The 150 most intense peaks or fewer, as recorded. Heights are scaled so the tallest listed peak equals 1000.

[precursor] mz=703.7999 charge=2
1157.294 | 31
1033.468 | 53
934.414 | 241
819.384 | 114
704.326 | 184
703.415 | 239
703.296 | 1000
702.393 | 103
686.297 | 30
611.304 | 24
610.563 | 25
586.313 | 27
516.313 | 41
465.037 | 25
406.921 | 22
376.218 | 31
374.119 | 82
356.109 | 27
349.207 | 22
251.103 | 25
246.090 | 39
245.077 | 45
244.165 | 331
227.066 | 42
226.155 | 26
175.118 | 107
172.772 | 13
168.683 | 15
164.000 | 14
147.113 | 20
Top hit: EDEVDGEEQTQK
Confidence: very high
Other candidates: none in contention
Molecular formula: C55H87N15O28; Theoretical neutral mass: 1405.5845 Da; Error: +0.5 ppm; Share of listed intensity explained: 22%; Bonds covered: 6 of 11; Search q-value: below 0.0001
Ions assigned: y1 (147.11) | b2-18 (227.07) | b2 (245.08) | b3-18 (356.11) | b3 (374.12) | y3 (376.22) | y7 (819.38) | y8 (934.41) | y9 (1033.47)

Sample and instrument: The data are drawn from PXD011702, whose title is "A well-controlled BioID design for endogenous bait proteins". The specimen is from Homo sapiens. Conditions of this sample: strain: HCT116; material: cells; treatment: doxorubicin and biotin; dose: doxorubicin 1 µM; biotin 50 µM; time: 24 h; medium: McCoy's 5A with dialyzed FBS; extract: streptavidin enrichment of biotinylated proteins. The digesting enzyme was trypsin. Recorded on Q Exactive. Fragment m/z values are singly charged equivalents where a charge could be assigned, and as recorded otherwise.